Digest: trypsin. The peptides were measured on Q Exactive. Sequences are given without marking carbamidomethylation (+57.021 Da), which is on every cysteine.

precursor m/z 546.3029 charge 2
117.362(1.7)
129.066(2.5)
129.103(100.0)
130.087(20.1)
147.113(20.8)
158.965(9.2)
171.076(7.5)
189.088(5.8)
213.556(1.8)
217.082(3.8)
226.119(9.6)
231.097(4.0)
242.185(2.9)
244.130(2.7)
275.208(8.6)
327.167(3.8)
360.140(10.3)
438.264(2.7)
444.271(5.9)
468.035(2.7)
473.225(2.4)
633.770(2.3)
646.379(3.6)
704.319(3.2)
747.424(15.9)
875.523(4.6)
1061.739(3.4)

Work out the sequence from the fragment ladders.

The precursor's neutral mass is 1090.591 Da, given m/z 546.3029 and charge 2+.

y ladder as read from the C-terminus, with water plus a proton (19.018) as the base:
y1 147.113: +128.095 = K
y2 275.208: +128.095 = K
y? 646.379: +371.171 = residues left unassigned
y? 747.424: +101.045 = T
y? 875.523: +128.099 = K
Going from the last y ion to the whole peptide (MH+): 216.08 = possibly D + T, or E + S

Here is the b series, read from the N-terminus and starting from a proton (1.007):
b2 217.082: +216.075 = possibly D + T, or E + S
b? 704.319: +487.237 = residues left unassigned
Between the last b ion and the whole peptide (MH+ - H2O): 369.27 = residues left unassigned

From b 704.319, y 646.379 and the neutral mass: 258.09 = maybe E + E
From b 704.319, y 275.208 and the neutral mass: 113.08 = L/I

Together the steps give {216.075}KT{258.09}LKK, with each open stretch written as its mass. Each L may be isoleucine.

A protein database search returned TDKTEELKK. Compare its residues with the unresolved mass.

Gap 216.075 -> TD (216.075)
Gap 258.09 -> EE (258.085)
The whole peptide comes to 1090.587 Da, against 1090.591 measured.

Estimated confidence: firm
Labelled peaks:
* 129.103 = y1-H2O
* 130.087 = y1-NH3
* 147.113 = y1
* 189.088 = a2
* 217.082 = b2
* 275.208 = y2
* 327.167 = b3-H2O
* 360.140 = int TEE
* 438.264 = y7²⁺
* 473.225 = int TEEL
* 646.379 = y5
* 704.319 = b6
* 747.424 = y6
* 875.523 = y7